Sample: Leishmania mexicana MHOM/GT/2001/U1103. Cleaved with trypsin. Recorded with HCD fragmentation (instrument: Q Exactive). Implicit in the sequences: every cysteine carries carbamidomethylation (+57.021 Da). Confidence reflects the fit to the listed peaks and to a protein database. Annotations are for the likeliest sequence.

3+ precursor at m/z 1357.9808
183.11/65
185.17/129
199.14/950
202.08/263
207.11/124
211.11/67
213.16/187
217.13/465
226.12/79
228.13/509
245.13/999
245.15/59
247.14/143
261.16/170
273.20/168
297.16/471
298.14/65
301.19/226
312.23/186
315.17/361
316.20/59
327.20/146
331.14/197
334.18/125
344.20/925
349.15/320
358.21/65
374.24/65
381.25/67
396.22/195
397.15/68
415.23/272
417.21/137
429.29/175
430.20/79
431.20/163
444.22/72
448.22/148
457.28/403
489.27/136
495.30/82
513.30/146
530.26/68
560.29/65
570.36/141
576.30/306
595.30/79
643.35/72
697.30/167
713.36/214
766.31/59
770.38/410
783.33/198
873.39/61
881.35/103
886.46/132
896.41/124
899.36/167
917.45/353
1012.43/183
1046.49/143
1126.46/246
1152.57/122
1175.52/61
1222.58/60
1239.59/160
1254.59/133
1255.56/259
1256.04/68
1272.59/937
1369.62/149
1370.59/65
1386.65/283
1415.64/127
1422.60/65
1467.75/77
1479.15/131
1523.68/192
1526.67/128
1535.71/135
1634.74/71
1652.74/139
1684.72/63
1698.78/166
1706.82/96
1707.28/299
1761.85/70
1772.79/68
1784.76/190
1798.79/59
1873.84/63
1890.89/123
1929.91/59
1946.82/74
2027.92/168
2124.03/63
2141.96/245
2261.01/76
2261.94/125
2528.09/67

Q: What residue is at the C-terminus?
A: Lysine (K)

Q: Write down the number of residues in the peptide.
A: 35 amino acid residues.

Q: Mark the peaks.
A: 261.16 (y2+ +NK); 374.24 (y3+ +I); 489.27 (y4+ +D); 576.30 (y5+ +S); 713.36 (y6+ +H); 770.38 (y7+ +G); 917.45 (y8+ +F); 1046.49 (y9+ +E); 1175.52 (y10+ +E); 1272.59 (y11+ +P); 1386.65 (y12+ +N); 1523.68 (y13+ +H); 1652.74 (y14+ +E); 1946.82 (y16+ +YM); 2261.01 (y19+ +SLN); 199.14 (b2+ +VV); 312.23 (b3+ +L); 513.30 (b5+ +NS); 1254.59 (y11-H2O+); 1255.56 (y11-NH3+); 1369.62 (y12-NH3+); 1634.74 (y14-H2O+); 1526.67 (y26-NH3++); 495.30 (b5-H2O+); 643.35 (b6-NH3+); 297.16 (LNS-H2O internal); 315.17 (LNS internal); 327.20 (VLN internal); 331.14 (NSF-H2O internal); 344.20 (PFV internal); 349.15 (NSF internal); 457.28 (PFVI internal); 570.36 (PFVIL internal); 697.30 (PEEFGH internal)

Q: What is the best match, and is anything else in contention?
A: VVLNSFPFVILNSDEHSLNYMEHNPEEFGHSDINK
Estimated probability: 0.99

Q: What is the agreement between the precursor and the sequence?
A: The calculated m/z comes out at 1357.9776, for an error of +2.4 ppm.

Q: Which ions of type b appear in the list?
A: b2, b3 and b5.

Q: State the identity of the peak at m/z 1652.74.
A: m/z 1652.74 is identified as y14+, representing the last 14 residues (EHNPEEFGHSDINK), charge 1+.

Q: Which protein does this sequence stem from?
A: DM10 domain-containing protein (LMXM_27_0870, E9AYY9), residues 496 to 530.